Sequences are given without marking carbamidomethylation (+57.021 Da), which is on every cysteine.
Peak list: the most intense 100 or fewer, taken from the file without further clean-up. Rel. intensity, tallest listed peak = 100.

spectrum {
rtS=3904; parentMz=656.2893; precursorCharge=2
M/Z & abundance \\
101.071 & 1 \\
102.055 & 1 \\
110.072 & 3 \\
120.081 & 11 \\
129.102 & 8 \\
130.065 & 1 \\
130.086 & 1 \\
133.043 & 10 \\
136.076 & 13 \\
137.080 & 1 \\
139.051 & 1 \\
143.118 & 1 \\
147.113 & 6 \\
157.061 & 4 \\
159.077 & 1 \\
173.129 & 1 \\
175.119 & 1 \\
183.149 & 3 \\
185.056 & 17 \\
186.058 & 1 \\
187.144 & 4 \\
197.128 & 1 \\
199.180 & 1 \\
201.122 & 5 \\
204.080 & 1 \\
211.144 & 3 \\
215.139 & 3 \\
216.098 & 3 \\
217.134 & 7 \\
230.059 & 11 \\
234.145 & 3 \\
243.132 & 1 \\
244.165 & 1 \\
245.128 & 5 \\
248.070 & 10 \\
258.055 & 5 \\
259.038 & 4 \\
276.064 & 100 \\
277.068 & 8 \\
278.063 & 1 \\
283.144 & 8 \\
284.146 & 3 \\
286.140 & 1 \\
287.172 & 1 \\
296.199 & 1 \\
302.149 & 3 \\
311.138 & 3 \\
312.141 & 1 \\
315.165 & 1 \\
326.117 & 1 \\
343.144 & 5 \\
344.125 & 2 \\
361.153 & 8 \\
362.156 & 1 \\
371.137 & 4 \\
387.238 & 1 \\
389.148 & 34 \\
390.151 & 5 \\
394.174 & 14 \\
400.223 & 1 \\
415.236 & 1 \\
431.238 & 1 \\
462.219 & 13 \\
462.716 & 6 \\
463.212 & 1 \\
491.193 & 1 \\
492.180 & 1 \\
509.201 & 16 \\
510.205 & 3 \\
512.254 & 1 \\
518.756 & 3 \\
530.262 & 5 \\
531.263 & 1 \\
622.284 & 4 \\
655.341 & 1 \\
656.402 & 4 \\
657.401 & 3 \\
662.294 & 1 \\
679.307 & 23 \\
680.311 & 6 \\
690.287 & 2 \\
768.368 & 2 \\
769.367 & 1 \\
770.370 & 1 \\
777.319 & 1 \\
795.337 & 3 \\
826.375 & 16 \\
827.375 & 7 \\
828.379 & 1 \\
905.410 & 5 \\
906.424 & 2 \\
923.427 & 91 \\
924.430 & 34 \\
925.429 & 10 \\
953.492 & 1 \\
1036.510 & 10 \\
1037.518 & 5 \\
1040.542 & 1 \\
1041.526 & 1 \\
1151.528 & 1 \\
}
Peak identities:
147.113  y1+ +K
234.145  y2+ +S
394.174  y3+ +C
509.201  y4+ +D
622.284  y5+ +I
679.307  y6+ +G
826.375  y7+ +F
923.427  y8+ +P
462.219  y8++
1036.510  y9+ +L
518.756  y9++
1151.528  y10+ +D
276.064  b2+ +CD
389.148  b3+ +L
690.287  b6+ +PFG
129.102  y1-H2O+
130.086  y1-NH3+
491.193  y4-H2O+
492.180  y4-NH3+
905.410  y8-H2O+
258.055  b2-H2O+
371.137  b3-H2O+
133.043  a1+
248.070  a2+
361.153  a3+
662.294  a6+
183.149  int. LP-CO
211.144  int. LP
217.134  int. PF-CO
245.128  int. PF
286.140  int. GID
302.149  int. PFG
415.236  int. LPFG
530.262  int. PFGID
120.081  immonium F
277.068  b2+ isotope
362.156  a3+ isotope
390.151  b3+ isotope
510.205  y4+ isotope
531.263  int. PFGID isotope
680.311  y6+ isotope
827.375  y7+ isotope
828.379  y7+ 2nd isotope
924.430  y8+ isotope
925.429  y8+ 2nd isotope
1037.518  y9+ isotope
Peptide: CDLPFGIDCSK
Confidence: 0.99
Modified residues: only the fixed ones
Calculated monoisotopic mass: 1310.5635 Da
Mass error: +0.4 ppm
Share of listed intensity explained: 78%
Bonds covered: 10 of 10
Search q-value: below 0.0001
Residues the ladder does not order: none

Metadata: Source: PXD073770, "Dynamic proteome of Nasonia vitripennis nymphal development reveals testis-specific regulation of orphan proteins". Sample from Nasonia vitripennis. Cleavage enzyme: trypsin. Run on Q Exactive HF.